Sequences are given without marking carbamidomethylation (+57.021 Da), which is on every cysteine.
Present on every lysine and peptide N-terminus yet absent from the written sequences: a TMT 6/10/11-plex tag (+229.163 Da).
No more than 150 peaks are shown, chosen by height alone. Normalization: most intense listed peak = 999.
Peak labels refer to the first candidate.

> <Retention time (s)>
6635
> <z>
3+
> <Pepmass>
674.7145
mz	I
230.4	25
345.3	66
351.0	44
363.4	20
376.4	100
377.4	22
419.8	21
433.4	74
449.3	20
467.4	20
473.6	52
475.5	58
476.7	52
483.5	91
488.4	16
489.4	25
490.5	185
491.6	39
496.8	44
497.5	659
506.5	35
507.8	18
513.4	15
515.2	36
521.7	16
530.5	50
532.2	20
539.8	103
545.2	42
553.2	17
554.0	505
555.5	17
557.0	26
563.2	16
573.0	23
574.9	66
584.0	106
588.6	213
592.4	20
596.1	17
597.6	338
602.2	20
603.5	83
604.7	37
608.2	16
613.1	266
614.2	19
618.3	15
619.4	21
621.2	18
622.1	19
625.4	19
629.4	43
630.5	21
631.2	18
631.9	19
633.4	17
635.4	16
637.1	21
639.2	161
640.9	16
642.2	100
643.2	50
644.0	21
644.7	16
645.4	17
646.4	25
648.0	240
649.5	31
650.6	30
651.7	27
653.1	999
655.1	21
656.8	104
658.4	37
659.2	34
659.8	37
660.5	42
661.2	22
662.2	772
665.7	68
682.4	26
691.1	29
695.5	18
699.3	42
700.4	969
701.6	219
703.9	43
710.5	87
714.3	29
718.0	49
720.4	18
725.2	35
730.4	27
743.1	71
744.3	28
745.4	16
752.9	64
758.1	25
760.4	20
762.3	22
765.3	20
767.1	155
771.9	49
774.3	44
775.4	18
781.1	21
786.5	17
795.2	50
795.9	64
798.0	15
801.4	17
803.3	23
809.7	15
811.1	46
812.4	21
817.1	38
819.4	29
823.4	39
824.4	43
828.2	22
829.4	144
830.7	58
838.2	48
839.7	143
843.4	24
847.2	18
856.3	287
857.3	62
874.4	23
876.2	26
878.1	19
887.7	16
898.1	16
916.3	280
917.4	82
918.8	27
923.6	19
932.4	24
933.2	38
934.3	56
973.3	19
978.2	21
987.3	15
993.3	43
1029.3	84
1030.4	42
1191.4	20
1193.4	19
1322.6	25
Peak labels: 376.4: y1 +K, 490.5: y3 +GG, 603.5: y4 +L, 700.4: y5 +P, 829.4: y6 +E, 916.3: y7 +S, 1029.3: y8 +L, 584.0: y9++ +H, 839.7: y14++, 642.2: b4, 743.1: b5 +T, 856.3: b6 +L, 497.5: b7++ +H, 554.0: b8++ +L, 597.6: b9++ +S, 1322.6: b10 +E, 662.2: b10++, 710.5: b11++ +P, 767.1: b12++ +L, 653.1: b10-H2O++, 588.6: b9-H2O++ or b9-NH3++, 377.4: y1 iso1, 491.6: y3 iso1, 643.2: b4 iso1, 701.6: y5 iso1, 744.3: b5 iso1, 857.3: b6 iso1, 917.4: y7 iso1, 1030.4: y8 iso1
Leading candidate: DPAETLHLSEPLGGK
Certainty: 99%
Alternatives: none close
Elemental formula: C84[13C]8H150N20[15N]2O28; Monoisotopic mass: 2021.1199 Da; Precursor error: +0.9 ppm; Intensity explained: 61%; Organism: Homo sapiens; Residues the ladder does not order: P2-E4

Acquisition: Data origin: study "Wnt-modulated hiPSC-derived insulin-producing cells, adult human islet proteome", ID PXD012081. Species: Homo sapiens. Recorded for this sample: run type: fraction series; material: hiPSC-derived pancreatic endocrine cells and adult pancreatic islets (mixed in TMT pool); extract: basic pH reversed-phase peptide fraction. Proteolysis: trypsin. Fragmentation was carried out by CID, with Orbitrap Fusion as the instrument. Fragment tolerance: 0.5 m/z.